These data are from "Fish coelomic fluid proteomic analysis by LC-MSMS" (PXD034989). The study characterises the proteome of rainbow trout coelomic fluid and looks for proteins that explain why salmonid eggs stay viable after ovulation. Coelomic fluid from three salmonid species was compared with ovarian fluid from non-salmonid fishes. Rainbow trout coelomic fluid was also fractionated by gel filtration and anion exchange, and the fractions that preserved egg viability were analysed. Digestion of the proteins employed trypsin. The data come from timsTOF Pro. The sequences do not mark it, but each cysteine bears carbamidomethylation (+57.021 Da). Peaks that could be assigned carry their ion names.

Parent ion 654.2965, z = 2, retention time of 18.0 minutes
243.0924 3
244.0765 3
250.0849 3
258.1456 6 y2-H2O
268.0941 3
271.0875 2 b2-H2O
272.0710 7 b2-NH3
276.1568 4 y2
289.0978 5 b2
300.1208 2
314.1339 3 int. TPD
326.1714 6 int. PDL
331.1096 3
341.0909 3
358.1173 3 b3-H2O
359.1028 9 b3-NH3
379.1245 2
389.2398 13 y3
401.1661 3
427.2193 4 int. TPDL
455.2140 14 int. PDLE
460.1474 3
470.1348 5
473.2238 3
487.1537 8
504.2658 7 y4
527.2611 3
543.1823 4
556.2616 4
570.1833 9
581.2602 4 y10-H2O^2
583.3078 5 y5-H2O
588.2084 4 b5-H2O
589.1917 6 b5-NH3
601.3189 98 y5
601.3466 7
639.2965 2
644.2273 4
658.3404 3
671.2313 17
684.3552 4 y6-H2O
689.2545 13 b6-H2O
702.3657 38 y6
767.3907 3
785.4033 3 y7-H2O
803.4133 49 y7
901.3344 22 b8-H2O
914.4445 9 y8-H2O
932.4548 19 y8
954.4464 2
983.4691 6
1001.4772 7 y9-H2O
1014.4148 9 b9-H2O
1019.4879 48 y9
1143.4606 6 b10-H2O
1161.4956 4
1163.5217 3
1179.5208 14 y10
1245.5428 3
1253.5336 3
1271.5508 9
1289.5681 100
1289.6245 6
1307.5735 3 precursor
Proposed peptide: QCSETTPDLEK (prob. 99%)
Calculated mass: 1306.5711 Da | Mass error: +5.6 ppm | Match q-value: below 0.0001 | Protein: Serotransferrin (tfa, A0A8D0AFZ3) | Neutral mass: 1306.578 Da